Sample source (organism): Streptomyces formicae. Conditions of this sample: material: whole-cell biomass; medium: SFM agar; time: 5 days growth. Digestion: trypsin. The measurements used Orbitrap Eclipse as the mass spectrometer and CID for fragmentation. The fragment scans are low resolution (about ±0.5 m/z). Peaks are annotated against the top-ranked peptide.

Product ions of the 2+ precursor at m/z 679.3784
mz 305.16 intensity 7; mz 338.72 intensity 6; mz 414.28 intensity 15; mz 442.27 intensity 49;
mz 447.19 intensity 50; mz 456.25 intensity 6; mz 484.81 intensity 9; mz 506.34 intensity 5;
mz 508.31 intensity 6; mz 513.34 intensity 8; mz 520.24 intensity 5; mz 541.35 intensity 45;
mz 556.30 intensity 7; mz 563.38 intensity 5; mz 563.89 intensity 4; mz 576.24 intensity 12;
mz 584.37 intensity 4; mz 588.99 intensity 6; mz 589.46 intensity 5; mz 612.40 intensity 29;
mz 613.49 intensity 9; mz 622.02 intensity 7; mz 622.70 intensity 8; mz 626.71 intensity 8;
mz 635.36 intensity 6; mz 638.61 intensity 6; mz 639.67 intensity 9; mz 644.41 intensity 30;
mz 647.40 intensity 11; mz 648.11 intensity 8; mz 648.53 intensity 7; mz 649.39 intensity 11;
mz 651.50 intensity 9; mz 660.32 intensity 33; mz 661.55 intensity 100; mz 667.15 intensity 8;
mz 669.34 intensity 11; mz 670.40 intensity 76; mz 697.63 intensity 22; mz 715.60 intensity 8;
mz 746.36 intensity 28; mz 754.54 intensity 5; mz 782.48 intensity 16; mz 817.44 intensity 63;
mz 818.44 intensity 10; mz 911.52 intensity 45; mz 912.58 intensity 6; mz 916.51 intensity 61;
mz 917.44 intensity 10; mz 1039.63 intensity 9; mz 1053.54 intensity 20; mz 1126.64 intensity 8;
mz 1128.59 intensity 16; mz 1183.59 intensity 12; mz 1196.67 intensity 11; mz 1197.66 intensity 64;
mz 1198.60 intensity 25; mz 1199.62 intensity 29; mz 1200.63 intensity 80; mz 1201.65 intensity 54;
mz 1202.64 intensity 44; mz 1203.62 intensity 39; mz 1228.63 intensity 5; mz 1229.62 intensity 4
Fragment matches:
a1: 414.28
b1: 442.27
y5: 447.19
b6++: 456.25
b7++: 484.81
a2: 513.34
b2: 541.35
b9++: 563.89
y6: 576.24
a3: 584.37
b3: 612.40
b3 13C: 613.49
b4-H2O: 651.50
b4: 669.34
precursor-H2O++: 670.40
y8: 746.36
a5: 754.54
b5: 782.48
y9: 817.44
y9 13C: 818.44
b6: 911.52
b6 13C: 912.58
y10: 916.51
y10 13C: 917.44
b8: 1039.63
b9: 1126.64
b10: 1183.59
Possible identities:
  (+304.21)-HVAGIEGASGR: very high, 99%
Modifications: a TMTpro tag on the N-terminus; Elemental formula: C51[13C]7H97N17[15N]2O18; Theoretical neutral mass: 1356.7435 Da; Bonds covered: 10 of 10; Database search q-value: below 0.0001; Residues whose order the peaks leave open: none